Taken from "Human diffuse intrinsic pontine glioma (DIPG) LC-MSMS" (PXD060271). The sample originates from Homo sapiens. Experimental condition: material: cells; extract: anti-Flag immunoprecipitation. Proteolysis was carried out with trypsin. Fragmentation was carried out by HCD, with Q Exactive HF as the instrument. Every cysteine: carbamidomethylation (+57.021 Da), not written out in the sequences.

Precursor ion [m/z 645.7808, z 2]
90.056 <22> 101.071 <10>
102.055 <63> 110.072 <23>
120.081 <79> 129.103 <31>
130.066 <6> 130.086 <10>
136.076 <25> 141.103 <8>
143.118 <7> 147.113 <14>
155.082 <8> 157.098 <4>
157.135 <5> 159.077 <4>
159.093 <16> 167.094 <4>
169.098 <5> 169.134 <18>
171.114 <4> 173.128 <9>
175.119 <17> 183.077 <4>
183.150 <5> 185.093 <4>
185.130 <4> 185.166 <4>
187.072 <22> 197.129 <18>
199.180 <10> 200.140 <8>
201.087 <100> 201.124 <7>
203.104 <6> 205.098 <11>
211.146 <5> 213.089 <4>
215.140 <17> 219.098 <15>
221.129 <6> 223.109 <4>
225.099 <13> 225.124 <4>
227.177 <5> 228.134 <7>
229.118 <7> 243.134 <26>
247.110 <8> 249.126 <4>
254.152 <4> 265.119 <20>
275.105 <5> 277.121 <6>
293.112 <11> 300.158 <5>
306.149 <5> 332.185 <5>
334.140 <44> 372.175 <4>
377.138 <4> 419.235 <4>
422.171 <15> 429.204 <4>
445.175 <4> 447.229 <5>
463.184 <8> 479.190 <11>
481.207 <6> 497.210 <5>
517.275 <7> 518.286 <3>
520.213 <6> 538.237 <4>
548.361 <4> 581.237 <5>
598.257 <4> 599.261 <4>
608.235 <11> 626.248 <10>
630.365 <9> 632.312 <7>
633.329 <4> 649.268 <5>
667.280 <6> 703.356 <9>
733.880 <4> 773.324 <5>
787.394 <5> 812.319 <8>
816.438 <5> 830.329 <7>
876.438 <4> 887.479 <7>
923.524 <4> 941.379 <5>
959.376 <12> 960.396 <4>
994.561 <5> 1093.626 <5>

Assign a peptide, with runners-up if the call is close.
* EYFGEFGEIEA (confidence 99%)

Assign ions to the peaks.
m/z 90.06: y1 +A
m/z 219.10: y2 +E
m/z 332.19: y3 +I
m/z 293.11: b2 +EY
m/z 497.21: b4 +FG
m/z 626.25: b5 +E
m/z 773.32: b6 +F
m/z 830.33: b7 +G
m/z 959.38: b8 +E
m/z 201.09: y2-H2O
m/z 275.11: b2-H2O
m/z 422.17: b3-H2O
m/z 479.19: b4-H2O
m/z 608.24: b5-H2O
m/z 812.32: b7-H2O
m/z 941.38: b8-H2O
m/z 102.06: a1
m/z 265.12: a2
m/z 598.26: a5
m/z 159.08: internal GE-CO
m/z 187.07: internal GE
m/z 205.10: internal FG
m/z 215.14: internal EI-CO
m/z 225.12: internal EI-H2O
m/z 243.13: internal EI
m/z 249.13: internal EF-CO
m/z 277.12: internal EF
m/z 300.16: internal GEI
m/z 334.14: internal FGE
m/z 372.18: internal EIE
m/z 447.23: internal FGEI
m/z 463.18: internal EFGE
m/z 481.21: internal FGEF
m/z 120.08: immonium F
m/z 136.08: immonium Y